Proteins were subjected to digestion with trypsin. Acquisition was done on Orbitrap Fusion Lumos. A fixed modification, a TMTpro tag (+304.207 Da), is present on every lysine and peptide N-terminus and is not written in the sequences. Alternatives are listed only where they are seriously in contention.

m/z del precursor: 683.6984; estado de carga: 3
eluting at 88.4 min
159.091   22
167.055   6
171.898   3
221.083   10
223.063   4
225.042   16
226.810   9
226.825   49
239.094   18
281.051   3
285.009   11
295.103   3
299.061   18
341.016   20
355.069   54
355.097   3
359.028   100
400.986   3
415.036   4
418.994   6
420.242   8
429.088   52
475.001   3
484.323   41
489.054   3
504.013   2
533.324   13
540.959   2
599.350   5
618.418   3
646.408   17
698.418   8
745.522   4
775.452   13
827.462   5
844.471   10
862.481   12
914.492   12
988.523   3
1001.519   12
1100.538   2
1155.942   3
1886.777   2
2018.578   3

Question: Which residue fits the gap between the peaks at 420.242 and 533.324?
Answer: Gap 113.082: leucine or isoleucine (L/I), residue mass 113.084.

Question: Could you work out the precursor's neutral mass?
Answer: The m/z less the proton mass (1.00728), all multiplied by 3, is 2048.073 Da.

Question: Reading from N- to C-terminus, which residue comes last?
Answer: Arginine, written R.

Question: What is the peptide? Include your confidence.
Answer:
  DLLESWSSEVDPVLR	near certain, 99%

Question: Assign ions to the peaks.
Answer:
mz,ion
159.09,immonium W
420.24,b1
484.32,y4
533.32,b2
599.35,y5
618.42,a3
646.41,b3
698.42,y6
775.45,b4
827.46,y7
844.47,b5-H2O
862.48,b5
914.49,y8
1001.52,y9